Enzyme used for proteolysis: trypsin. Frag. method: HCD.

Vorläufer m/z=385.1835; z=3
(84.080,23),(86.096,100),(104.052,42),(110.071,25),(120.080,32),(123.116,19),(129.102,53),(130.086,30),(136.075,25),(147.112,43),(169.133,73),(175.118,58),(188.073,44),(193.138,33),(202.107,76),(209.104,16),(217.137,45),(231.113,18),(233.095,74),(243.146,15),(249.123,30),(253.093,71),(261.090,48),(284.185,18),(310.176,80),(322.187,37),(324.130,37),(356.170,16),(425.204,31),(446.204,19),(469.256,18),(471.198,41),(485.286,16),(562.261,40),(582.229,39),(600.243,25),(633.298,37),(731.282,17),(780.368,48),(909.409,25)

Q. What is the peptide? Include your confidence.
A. IMEFAHDYK (0.99)

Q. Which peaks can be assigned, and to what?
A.
- y1 +K, 147.112
- y2 +Y, 310.176
- y3 +D, 425.204
- y4 +H, 562.261
- y5 +A, 633.298
- y6 +F, 780.368
- y7 +E, 909.409
- y1-H2O, 129.102
- y1-NH3, 130.086
- y7-H2O^2, 446.204
- a2, 217.137
- internal-AH, 209.104
- internal-ME-CO, 233.095
- internal-HD, 253.093
- internal-ME, 261.090
- internal-AHD, 324.130
- internal-FAH, 356.170
- internal-FAHD, 471.198
- imm K-NH3, 84.080
- imm L/I, 86.096
- imm M, 104.052
- imm H, 110.071
- imm F, 120.080
- imm Y, 136.075